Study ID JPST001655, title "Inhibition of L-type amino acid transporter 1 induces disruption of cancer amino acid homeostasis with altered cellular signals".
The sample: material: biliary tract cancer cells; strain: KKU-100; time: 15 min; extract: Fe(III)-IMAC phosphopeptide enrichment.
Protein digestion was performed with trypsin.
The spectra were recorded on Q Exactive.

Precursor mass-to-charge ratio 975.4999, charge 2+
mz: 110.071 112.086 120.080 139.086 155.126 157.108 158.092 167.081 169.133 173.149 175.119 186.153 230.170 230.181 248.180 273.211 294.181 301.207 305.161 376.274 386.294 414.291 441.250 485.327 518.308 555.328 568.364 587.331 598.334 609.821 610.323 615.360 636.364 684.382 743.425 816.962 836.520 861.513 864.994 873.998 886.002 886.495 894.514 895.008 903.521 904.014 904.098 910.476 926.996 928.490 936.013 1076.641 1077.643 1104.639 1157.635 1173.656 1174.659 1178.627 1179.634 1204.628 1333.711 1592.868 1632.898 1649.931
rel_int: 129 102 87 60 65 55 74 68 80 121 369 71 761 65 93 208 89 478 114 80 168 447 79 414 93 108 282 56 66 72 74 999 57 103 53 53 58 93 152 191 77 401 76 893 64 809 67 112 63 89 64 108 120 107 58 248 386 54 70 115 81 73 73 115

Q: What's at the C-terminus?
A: Arginine, i.e. R.

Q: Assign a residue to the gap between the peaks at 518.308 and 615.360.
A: A residue mass of 97.053, that of proline (P), matches the observed gap of 97.052.

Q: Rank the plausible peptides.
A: {"[+229.1629]-ALAM[+15.9949]PGRPES[+79.9663]PPVFR": 0.99}

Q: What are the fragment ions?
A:
112.086  immonium R-17
120.080  immonium F
157.108  y1-18
158.092  y1-17
175.119  y1
230.170  cleaved tag
273.211  a1
294.181  int. PPV
301.207  b1
305.161  y2-17
386.294  a2
414.291  b2
441.250  int. PPVF
485.327  b3
518.308  y4
568.364  b4-64
598.334  y5-17
615.360  y5
684.382  y6-98
910.476  y8-98
1104.639  b9-64